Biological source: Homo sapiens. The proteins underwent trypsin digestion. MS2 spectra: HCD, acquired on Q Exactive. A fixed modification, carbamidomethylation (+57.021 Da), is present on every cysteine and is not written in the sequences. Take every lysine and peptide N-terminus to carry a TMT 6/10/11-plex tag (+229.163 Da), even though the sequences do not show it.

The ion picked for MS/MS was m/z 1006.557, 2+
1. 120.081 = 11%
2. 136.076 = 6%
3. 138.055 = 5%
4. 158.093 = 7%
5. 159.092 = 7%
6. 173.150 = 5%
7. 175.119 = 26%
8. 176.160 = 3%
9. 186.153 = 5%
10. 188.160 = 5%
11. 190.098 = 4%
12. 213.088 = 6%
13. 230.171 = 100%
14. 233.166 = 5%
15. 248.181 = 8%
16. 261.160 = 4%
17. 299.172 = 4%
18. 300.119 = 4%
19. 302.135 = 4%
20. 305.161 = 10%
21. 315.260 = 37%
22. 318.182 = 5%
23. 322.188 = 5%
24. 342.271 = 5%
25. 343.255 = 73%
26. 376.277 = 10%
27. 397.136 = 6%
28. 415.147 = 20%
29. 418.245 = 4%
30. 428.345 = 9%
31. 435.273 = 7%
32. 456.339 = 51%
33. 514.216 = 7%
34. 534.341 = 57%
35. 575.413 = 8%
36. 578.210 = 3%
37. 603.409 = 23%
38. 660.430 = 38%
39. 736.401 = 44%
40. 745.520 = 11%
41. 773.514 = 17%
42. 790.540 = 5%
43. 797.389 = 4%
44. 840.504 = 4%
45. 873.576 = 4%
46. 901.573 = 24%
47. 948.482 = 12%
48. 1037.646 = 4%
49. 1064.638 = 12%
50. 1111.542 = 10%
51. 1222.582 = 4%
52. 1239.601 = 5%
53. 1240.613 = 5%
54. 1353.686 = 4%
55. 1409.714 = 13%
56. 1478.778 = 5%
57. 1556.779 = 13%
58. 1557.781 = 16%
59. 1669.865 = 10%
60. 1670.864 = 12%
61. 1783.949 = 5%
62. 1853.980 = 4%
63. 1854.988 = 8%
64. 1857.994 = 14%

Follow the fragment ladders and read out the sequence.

Precursor neutral mass is 2011.099 Da (m/z 1006.557, charge state 2+).

y-ion series, C-terminus onward, starting at 19.018 (water plus a proton):
y1 175.119: +156.101 = R
y2 322.188: +147.069 = F
y3 435.273: +113.085 = L/I
y4 534.341: +99.068 = V
y6 736.401: +202.060 = a gap, perhaps A + M, or D + S
y8 948.482: +212.081 = a gap, perhaps D + P
y9 1111.542: +163.060 = Y
y10 1239.601: +128.059 = Q
y12 1409.714: +170.113 = a gap, perhaps A + V, or G + L/I
y13 1556.779: +147.065 = F
y14 1669.865: +113.086 = L/I
Beyond the last y ion, up to the whole peptide (MH+): 342.24 = L/I with the terminal +229.16

b ladder (N-terminus first), start = proton (1.007):
b1 343.255: +342.248 = L/I with the terminal +229.16
b2 456.339: +113.084 = L/I
b3 603.409: +147.070 = F
b4 660.430: +57.021 = G
b5 773.514: +113.084 = L/I
b6 901.573: +128.059 = Q
b7 1064.638: +163.065 = Y
b 1478.778: +414.140 = a stretch of undetermined residues

These steps get as far as LLFGLQY[212.081 Da][202.060 Da]VLFR, leaving the gaps open. L = Leu or Ile.

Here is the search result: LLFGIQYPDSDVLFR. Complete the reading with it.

PD accounts for the 212.081 gap (calc. 212.080).
SD accounts for the 202.060 gap (calc. 202.059).
Calculated mass 2011.098 Da; observed 2011.099 Da.

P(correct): 99%
Annotated peaks:
ion	m/z
cleaved tag	230.171
b1	343.255
y4	534.341
b2	456.339
y6	736.401
b4	660.430
a1	315.260
y1	175.119
b6	901.573
b3	603.409
internal PDSD	415.147
b5	773.514
y13 isotope	1557.781
y12	1409.714
y13	1556.779
y8	948.482
y14 isotope	1670.864
b7	1064.638
a5	745.520
imm. F	120.081
y9	1111.542
y2-NH3	305.161
y14	1669.865
a2	428.345
a3	575.413
internal PDSDV	514.216
y1-NH3	158.093
y3	435.273
imm. Y	136.076
internal PD	213.088
y10 isotope	1240.613
y2	322.188
internal LF-CO	233.166
y10	1239.601
internal LFG	318.182
b11	1478.778
y10-NH3	1222.582
internal LF	261.160
internal SDV	302.135
internal PDS	300.119
a6	873.576
y3-NH3	418.245
internal GIQ	299.172